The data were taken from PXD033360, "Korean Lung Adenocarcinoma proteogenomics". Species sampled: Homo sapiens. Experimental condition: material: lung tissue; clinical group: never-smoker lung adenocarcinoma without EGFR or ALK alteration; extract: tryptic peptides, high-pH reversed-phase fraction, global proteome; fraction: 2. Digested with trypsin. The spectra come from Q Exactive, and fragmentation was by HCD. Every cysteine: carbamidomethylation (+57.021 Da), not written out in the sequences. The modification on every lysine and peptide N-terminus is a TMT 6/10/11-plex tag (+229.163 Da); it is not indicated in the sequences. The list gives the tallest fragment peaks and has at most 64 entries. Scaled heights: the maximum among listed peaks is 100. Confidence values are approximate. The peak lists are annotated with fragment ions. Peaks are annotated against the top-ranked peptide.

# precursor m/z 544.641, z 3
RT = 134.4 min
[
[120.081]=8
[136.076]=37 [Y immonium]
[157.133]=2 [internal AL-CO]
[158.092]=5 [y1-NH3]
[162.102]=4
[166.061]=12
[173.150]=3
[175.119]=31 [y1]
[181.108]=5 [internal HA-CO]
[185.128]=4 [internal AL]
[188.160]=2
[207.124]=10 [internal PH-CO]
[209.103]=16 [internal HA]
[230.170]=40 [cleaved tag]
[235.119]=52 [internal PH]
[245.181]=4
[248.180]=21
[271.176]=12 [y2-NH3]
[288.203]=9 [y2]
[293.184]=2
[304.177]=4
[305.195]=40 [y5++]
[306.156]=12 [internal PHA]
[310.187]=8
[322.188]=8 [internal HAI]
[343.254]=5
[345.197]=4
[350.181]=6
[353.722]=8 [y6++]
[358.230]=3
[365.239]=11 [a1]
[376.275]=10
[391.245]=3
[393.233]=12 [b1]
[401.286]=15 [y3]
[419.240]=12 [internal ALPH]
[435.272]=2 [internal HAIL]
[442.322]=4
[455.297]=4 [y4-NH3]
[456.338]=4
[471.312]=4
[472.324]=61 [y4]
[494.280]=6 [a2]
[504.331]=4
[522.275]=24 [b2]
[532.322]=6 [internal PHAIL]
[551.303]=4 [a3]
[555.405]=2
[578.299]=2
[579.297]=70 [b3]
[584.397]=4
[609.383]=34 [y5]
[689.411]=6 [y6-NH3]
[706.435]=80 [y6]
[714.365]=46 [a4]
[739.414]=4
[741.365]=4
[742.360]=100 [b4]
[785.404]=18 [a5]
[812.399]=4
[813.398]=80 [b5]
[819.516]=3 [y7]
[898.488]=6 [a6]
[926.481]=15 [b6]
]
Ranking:
1. YEGYALPHAILR (almost certain, 99%)
Molecular formula: C74[13C]4H119N18[15N]O19 | Theoretical neutral mass: 1630.9034 Da | Explained intensity: 87% | Backbone bonds with an ion: 11 of 11 | Peptide ends: one end was not made by the enzyme | Residues the ladder does not order: none